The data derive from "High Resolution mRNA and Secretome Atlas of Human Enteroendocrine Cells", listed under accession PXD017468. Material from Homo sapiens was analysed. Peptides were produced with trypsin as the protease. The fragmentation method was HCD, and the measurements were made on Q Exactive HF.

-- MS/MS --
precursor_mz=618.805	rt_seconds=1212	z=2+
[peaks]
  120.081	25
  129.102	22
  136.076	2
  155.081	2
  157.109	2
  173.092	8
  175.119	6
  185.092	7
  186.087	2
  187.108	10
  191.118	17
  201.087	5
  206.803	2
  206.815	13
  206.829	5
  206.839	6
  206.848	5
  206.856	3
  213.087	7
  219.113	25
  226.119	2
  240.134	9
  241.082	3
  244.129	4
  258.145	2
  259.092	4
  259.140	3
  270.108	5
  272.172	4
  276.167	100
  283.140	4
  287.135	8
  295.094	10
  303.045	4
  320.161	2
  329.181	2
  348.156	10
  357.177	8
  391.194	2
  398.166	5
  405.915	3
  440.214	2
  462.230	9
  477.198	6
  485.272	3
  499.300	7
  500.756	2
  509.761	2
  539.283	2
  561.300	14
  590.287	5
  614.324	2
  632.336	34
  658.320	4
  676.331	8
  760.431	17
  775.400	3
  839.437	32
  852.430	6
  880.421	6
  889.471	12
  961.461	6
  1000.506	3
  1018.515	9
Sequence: DPGQPQDAGVPR, 90%
Modified residues: none; Formula: C51H81N17O19; Calculated monoisotopic mass: 1235.5895 Da; Bonds covered: 7 of 11; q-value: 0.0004; Cleavage: one end was not made by the enzyme; Order taken from the database: D1-P2, P5-Q6, A8-V10
Peak assignments:
mz,ion
839.437,y(8)
213.087,b(2)
499.300,y(5)
185.092,a(2)
175.119,y(1)
270.108,b(3)
398.166,b(4)
272.172,y(2)
614.324,y(6)
157.109,y(1)-H2O